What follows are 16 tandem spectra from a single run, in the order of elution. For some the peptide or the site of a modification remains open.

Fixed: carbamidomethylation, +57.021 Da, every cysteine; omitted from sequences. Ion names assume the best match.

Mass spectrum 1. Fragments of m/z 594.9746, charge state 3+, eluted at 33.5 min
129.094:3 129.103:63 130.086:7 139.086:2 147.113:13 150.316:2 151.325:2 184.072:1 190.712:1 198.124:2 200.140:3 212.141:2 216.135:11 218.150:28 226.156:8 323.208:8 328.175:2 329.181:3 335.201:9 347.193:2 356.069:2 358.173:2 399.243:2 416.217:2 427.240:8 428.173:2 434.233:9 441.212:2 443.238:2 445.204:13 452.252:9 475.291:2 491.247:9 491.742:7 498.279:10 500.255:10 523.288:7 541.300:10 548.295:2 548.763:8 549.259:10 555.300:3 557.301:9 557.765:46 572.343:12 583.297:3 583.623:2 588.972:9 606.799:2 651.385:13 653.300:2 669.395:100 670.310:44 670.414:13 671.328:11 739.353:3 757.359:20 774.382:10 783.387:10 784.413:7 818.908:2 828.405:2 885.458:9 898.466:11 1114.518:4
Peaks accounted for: none made
Peptide candidates: unidentified
Precursor neutral mass: 1781.902 Da

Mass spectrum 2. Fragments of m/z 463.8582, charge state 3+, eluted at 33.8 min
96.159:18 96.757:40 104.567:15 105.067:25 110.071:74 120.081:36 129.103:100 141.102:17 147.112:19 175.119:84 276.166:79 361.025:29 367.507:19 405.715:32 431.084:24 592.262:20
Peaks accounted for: none made
Peptide candidates: unknown
Precursor neutral mass: 1388.553 Da

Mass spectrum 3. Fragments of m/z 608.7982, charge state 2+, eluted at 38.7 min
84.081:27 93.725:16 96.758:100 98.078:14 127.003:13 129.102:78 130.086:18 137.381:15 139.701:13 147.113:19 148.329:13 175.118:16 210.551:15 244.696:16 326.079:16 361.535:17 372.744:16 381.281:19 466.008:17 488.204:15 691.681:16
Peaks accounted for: none made
Peptide candidates: no reliable match
Precursor neutral mass: 1215.582 Da

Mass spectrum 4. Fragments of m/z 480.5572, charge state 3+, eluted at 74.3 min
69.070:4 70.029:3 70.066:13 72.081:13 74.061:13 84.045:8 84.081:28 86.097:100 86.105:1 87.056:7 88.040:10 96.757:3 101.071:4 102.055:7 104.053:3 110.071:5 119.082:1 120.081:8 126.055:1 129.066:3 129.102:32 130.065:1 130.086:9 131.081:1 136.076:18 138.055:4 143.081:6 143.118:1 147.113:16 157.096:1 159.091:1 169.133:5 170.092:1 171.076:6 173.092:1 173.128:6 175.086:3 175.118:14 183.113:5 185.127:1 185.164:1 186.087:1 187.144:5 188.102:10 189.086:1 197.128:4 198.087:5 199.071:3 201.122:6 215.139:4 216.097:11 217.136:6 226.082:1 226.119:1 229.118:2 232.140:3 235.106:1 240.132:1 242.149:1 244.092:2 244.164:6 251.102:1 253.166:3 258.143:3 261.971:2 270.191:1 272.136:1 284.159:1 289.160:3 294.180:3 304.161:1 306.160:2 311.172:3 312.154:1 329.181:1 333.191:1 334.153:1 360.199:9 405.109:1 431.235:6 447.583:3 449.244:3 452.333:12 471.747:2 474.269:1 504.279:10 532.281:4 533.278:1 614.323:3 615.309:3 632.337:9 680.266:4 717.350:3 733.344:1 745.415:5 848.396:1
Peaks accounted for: 74.061 = imm T, 84.045 = imm E-H2O, 84.081 = imm K-NH3, 86.097 = imm L/I, 87.056 = imm N, 88.040 = imm D, 102.055 = imm E, 120.081 = imm F, 175.118 = y1, 272.136 = y2-NH3, 289.160 = y2, 360.199 = y3, 405.109 = int. CED, 431.235 = y4, 532.281 = y5, 680.266 = b5
Peptide candidates:
1. KFCEDLDTAANR (very likely)
Chemical formula: C59H94N18O22S
Precursor neutral mass: 1438.650 Da

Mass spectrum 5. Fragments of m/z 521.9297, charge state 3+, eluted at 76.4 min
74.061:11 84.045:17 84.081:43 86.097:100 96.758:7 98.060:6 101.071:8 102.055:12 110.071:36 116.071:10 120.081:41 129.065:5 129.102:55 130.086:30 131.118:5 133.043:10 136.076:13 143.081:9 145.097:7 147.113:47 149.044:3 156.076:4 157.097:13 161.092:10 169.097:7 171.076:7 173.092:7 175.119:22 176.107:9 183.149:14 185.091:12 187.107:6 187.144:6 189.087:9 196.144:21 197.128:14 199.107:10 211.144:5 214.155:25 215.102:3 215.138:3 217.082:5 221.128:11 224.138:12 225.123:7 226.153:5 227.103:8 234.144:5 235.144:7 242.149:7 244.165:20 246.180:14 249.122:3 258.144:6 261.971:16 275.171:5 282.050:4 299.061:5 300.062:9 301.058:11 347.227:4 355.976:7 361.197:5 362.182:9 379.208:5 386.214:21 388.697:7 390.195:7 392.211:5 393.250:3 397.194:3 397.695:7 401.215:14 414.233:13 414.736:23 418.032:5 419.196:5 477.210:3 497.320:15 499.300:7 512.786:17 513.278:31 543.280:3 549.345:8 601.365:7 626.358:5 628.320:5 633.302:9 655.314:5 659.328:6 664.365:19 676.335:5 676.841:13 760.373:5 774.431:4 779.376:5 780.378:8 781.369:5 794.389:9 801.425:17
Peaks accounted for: 74.061 = imm T, 84.045 = imm Q-NH3, 86.097 = imm L/I, 101.071 = imm Q, 110.071 = imm H, 133.043 = imm C(cam), 157.097 = a2, 175.119 = y1, 185.091 = b2, 386.214 = y3, 499.300 = y4, 659.328 = y5, 760.373 = y6
Peptide candidates:
1. SPSPHQGLTCLPNR (toss-up)
Precursor neutral mass: 1562.767 Da

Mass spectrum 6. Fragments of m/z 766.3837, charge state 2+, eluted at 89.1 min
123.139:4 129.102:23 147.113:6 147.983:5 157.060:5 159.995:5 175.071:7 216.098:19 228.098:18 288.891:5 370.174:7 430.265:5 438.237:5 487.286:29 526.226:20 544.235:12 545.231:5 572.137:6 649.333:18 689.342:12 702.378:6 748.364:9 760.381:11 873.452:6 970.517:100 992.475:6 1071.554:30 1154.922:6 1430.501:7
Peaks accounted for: none made
Peptide candidates: not identified
Precursor neutral mass: 1530.753 Da

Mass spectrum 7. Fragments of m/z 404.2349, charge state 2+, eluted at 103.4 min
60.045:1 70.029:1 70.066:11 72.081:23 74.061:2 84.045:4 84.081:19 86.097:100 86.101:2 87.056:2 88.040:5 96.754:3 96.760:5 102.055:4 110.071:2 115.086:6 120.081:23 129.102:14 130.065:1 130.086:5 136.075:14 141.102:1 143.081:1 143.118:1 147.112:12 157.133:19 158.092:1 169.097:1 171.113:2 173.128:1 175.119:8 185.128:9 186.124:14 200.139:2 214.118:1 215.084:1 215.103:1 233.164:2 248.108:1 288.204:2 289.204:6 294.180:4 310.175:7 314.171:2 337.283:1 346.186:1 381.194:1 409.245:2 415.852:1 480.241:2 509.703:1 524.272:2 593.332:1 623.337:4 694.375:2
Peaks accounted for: 72.081 = imm V, 84.081 = imm K-NH3, 86.097 = imm L/I, 88.040 = imm D, 129.102 = y1-H2O, 130.086 = y1-NH3, 136.075 = imm Y, 143.118 = int. AV-CO, 147.112 = y1, 157.133 = a2, 171.113 = int. AV, 185.128 = b2, 215.103 = int. VD, 310.175 = y2, 314.171 = int. VDV, 409.245 = y3, 524.272 = y4, 623.337 = y5, 694.375 = y6
Peptide candidates:
1. LAVDVYK (very likely)
Chemical formula: C38H62N8O11
Precursor neutral mass: 806.455 Da

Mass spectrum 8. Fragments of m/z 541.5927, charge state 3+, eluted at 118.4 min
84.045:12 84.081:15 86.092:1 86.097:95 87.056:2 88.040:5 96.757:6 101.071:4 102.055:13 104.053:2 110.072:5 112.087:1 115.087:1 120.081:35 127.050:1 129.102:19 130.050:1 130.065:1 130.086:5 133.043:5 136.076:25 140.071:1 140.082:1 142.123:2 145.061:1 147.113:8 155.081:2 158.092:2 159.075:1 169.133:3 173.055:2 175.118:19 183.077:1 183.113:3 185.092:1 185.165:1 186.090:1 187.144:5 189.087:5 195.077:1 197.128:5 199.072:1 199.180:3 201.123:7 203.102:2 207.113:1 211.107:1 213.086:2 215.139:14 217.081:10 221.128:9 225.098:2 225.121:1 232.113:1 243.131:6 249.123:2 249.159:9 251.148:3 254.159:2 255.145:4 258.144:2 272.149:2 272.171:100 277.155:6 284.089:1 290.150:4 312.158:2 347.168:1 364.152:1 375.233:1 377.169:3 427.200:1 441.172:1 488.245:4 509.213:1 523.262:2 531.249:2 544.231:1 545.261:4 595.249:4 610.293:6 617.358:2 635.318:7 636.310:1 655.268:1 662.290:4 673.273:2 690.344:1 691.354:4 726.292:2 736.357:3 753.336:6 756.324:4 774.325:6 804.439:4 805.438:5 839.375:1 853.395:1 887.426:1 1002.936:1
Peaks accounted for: 84.045 = imm E-H2O, 84.081 = imm K-NH3, 86.097 = imm L/I, 87.056 = imm N, 88.040 = a1, 102.055 = imm E, 112.087 = imm R-NH3, 120.081 = imm F, 145.061 = a2, 158.092 = y1-NH3, 173.055 = b2, 175.118 = y1, 185.092 = int. DP-CO, 187.144 = int. TL-CO, 189.087 = int. TD-CO, 197.128 = int. TL-H2O, 199.072 = int. TD-H2O, 213.086 = int. DP, 215.139 = int. TL, 217.081 = int. TD, 221.128 = int. TF-CO, 249.123 = int. TF, 254.159 = y2-H2O, 255.145 = y2-NH3, 258.144 = int. KE, 272.171 = y2, 284.089 = b3-H2O, 364.152 = int. FTD, 488.245 = y4, 544.231 = b5, 635.318 = y5, 655.268 = b6-H2O, 673.273 = b6, 736.357 = y6, 756.324 = b7-H2O, 774.325 = b7, 887.426 = b8
Peptide candidates:
1. DGENKETLTFTDPR (very likely)
Chemical formula: C68H107N19O27
Precursor neutral mass: 1621.756 Da

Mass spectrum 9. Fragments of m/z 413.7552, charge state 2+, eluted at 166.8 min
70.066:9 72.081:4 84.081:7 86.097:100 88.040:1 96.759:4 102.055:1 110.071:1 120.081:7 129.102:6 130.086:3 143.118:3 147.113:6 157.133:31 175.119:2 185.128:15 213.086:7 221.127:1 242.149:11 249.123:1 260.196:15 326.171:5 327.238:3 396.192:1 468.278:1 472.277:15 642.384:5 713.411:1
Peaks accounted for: 70.066 = imm P, 84.081 = imm K-NH3, 86.097 = imm L/I, 88.040 = imm D, 129.102 = y1-H2O, 130.086 = y1-NH3, 147.113 = y1, 157.133 = a2, 185.128 = b2, 213.086 = int. PD, 242.149 = b3, 260.196 = y2, 326.171 = int. LPD, 472.277 = y4, 642.384 = y6, 713.411 = y7
Peptide candidates:
1. LAGLPDLK (very likely)
Chemical formula: C38H67N9O11
Precursor neutral mass: 825.496 Da

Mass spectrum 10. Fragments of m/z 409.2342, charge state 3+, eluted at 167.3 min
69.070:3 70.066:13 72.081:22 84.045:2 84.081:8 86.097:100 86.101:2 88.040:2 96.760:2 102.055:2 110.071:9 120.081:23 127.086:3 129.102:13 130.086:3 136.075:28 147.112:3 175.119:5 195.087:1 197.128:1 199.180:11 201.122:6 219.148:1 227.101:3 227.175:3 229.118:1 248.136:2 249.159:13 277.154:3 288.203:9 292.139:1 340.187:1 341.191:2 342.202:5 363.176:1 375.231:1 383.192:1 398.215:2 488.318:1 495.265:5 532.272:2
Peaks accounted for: 70.066 = imm P, 84.081 = imm K-NH3, 86.097 = imm L/I, 88.040 = imm D, 110.071 = imm H, 129.102 = y1-H2O, 130.086 = y1-NH3, 136.075 = imm Y, 147.112 = y1, 195.087 = int. GH, 199.180 = int. II-CO, 201.122 = int. LD-CO, 227.175 = int. II, 229.118 = int. LD, 248.136 = y5++, 249.159 = a2, 277.154 = b2, 292.139 = int. PGH, 341.191 = y3, 342.202 = int. ILD, 383.192 = int. DLPG, 398.215 = y4, 495.265 = y5
Peptide candidates:
1. YIILDLPGHGK (long shot)
Precursor neutral mass: 1224.681 Da

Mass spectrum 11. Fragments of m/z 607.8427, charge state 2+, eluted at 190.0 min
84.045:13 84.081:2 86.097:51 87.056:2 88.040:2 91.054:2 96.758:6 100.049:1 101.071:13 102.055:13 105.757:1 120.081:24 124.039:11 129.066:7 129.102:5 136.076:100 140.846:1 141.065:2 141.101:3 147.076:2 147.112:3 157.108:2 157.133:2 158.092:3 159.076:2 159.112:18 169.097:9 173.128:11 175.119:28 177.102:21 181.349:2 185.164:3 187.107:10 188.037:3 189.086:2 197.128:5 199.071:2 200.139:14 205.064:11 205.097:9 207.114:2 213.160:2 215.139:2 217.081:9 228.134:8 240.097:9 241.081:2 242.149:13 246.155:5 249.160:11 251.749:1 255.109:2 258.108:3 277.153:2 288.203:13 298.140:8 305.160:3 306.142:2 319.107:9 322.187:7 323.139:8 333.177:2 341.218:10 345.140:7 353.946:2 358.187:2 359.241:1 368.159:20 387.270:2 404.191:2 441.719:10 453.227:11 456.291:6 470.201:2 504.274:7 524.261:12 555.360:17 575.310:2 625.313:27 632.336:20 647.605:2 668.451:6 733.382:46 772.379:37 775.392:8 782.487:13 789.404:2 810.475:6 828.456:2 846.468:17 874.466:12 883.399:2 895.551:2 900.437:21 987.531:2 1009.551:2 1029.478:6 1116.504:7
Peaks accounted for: 86.097 = imm L/I, 87.056 = imm N, 141.065 = b2-CH4SO, 157.108 = y1-H2O, 158.092 = y1-NH3, 175.119 = y1, 205.064 = b2, 246.155 = y2, 255.109 = b3-CH4SO, 319.107 = b3, 359.241 = y3, 555.360 = y5, 668.451 = y6, 782.487 = y7
Peptide candidates:
1. GM[+15.9949]NLNLPVIAR via the M+1 peak (likely)
Precursor neutral mass: 1213.671 Da (M+1 peak)
Looks chimeric with: VSEQFTAMFR (2+, m/z 608.29): 187.107 = b2, 322.187 = y2, 453.227 = y3, 524.261 = y4, 625.313 = y5, 772.379 = y6, 900.437 = y7, 1029.478 = y8

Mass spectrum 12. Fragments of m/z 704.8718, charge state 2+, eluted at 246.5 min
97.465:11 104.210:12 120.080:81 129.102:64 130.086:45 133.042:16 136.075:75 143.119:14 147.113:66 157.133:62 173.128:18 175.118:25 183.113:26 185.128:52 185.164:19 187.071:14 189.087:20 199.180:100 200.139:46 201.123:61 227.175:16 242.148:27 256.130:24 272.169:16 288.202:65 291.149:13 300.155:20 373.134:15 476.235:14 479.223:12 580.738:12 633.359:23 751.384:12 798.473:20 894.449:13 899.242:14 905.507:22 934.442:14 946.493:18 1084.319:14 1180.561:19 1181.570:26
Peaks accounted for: none made
Peptide candidates: no confident match
Precursor neutral mass: 1407.729 Da

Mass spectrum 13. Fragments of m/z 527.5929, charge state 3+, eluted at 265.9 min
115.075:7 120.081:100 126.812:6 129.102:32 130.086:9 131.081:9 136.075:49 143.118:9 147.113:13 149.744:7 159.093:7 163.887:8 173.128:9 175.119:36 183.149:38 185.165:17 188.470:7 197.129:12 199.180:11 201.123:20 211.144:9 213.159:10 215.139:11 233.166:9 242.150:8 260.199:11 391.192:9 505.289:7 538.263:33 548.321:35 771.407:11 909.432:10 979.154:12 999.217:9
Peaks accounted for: none made
Peptide candidates: none found
Precursor neutral mass: 1579.757 Da

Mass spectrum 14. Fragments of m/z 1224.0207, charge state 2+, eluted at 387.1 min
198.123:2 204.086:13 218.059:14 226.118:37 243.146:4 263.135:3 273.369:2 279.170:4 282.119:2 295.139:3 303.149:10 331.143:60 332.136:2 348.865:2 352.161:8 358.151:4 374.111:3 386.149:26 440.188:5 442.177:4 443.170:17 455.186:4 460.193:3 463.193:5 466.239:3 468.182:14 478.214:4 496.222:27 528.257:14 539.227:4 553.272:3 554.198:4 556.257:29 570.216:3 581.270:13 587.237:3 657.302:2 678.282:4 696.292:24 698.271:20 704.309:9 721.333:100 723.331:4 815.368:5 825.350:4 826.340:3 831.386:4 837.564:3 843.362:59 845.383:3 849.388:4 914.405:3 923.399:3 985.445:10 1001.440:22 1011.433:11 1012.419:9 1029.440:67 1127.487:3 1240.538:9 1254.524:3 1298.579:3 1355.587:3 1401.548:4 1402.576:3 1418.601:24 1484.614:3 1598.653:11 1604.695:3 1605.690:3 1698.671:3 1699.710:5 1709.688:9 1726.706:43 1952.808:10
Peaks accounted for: none made
Peptide candidates: unknown
Precursor neutral mass: 2446.027 Da

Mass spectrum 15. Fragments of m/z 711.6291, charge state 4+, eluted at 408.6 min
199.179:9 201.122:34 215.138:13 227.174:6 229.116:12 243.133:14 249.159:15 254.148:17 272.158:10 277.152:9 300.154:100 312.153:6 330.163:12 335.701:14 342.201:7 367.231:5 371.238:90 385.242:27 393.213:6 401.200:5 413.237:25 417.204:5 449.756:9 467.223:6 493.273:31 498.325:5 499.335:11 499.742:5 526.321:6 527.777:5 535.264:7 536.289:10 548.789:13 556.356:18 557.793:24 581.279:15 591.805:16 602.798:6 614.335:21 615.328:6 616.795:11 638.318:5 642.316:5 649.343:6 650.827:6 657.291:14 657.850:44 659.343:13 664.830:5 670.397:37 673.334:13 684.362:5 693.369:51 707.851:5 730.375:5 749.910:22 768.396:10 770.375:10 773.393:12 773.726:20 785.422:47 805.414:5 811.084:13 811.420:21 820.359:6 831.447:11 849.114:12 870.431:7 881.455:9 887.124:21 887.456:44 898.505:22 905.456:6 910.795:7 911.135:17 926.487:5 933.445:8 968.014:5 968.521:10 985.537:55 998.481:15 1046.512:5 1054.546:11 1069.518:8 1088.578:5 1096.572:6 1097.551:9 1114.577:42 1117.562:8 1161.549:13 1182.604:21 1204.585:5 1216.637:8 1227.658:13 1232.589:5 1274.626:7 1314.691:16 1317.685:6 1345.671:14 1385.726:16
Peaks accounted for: none made
Peptide candidates: not identified
Precursor neutral mass: 2842.487 Da

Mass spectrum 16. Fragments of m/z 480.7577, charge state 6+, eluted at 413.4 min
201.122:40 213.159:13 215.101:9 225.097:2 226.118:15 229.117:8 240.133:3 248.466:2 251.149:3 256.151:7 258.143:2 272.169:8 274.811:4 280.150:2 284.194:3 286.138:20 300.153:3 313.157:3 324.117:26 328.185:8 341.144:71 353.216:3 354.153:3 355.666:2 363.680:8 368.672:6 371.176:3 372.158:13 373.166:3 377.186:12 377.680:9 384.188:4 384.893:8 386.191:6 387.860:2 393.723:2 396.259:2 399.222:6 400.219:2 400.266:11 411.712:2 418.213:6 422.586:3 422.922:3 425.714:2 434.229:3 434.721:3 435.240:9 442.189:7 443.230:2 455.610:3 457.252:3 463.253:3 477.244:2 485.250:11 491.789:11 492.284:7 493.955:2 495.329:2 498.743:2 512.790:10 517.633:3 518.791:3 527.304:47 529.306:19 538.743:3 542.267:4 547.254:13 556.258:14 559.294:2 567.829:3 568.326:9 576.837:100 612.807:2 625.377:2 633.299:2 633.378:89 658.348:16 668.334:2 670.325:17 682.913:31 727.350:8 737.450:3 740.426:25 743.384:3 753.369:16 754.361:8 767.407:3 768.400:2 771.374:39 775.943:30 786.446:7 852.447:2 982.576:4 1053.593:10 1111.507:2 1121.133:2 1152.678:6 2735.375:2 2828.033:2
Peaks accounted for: none made
Peptide candidates: no peptide assigned
Precursor neutral mass: 2878.503 Da

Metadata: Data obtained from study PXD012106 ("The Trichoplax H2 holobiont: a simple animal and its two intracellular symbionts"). Sampled organism(s): Trichoplax sp. H2. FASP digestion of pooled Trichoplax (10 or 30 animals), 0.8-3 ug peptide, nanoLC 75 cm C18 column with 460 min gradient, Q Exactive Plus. Recorded for this sample: material: whole animals. Digest: trypsin. Fragmented by HCD.